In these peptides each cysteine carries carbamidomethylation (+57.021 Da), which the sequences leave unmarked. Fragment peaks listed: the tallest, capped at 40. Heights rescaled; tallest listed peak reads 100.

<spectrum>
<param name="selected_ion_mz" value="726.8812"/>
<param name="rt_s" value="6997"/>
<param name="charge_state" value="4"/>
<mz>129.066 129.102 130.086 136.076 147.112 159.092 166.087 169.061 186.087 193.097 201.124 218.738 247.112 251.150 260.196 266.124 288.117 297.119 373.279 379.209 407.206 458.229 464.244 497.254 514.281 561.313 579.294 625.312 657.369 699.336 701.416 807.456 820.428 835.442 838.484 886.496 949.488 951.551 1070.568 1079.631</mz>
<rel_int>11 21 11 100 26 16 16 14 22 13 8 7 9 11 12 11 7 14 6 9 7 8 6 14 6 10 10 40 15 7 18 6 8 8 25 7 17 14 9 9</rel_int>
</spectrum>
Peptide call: VM(+15.99)IHQPLGGYQGQATDIQIHAQEILK [90%]
Modifications: oxidation on M2; Molecular formula: C128H206N36O39S; Error: -0.2 ppm; Bond coverage: 12 of 25; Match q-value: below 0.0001; Organism: Proteus mirabilis; Observed mass: 2903.496 Da
Assignments: immonium Y 136.08 | b5 625.31 | y1 147.11 | y7 838.48 | internal QG 186.09 | y1-H2O 129.10 | y6 701.42 | b9 949.49 | b4 497.25 | y8 951.55 | y2 260.20 | internal HQ 266.12 | y1-NH3 130.09 | internal IH 251.15 | b5-CH4SO 561.31 | b2 247.11 | y9 1079.63 | internal IHQ 379.21 | b7 835.44 | internal ATD 288.12 | a7 807.46 | y3 373.28

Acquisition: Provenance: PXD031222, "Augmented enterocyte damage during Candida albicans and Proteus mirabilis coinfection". Species listed for the study: Candida albicans and Proteus mirabilis HI4320. Sample details: strain: HI4320; medium: KBM cell culture medium; treatment: none (unconditioned medium); time: 5 h. The digesting enzyme was trypsin. Acquisition instrument: Q Exactive HF.